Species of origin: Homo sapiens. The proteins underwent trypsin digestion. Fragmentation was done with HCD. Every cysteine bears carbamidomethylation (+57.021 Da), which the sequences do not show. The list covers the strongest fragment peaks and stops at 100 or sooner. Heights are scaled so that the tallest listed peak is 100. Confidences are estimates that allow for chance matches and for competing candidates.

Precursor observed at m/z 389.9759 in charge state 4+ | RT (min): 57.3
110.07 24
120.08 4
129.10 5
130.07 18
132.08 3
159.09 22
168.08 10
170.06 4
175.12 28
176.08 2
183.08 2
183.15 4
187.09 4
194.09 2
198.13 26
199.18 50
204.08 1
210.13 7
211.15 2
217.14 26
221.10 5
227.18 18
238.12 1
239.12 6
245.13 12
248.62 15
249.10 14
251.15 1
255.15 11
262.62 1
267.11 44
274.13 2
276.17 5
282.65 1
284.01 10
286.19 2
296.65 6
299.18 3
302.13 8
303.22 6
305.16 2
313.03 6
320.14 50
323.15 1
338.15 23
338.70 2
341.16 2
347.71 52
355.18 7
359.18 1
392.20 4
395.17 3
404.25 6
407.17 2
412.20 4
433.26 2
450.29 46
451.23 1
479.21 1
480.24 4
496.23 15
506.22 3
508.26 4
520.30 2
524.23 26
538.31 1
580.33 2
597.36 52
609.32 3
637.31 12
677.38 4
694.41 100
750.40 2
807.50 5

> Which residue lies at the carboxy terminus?
Arginine (R).

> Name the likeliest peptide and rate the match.
HEAWLLLPFFKR
Est. probability: 0.99
Competing matches: none in contention

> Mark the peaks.
110.07	imm(H)
120.08	imm(F)
159.09	imm(W)
175.12	y1
183.15	int. LP-CO
199.18	int. LL-CO
211.15	int. LP
217.14	y3-NH3 2+
227.18	int. LL
239.12	a2
245.13	int. PF
249.10	b2-H2O
262.62	b4 2+
267.11	b2
276.17	int. FK
286.19	y2-NH3
299.18	y4 2+
303.22	y2
320.14	b3-H2O
338.15	b3
347.71	y5 2+
392.20	int. PFF
404.25	y6 2+
433.26	y3-NH3
450.29	y3
496.23	a4
506.22	b4-H2O
520.30	int. PFFK
524.23	b4
580.33	y4-NH3
597.36	y4
609.32	a5
637.31	b5
677.38	y5-NH3
694.41	y5
750.40	b6
807.50	y6

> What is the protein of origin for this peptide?
Serine/threonine-protein kinase 16 (STK16, O75716), residues 92 to 103.

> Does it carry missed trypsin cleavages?
1 left uncut: after K11.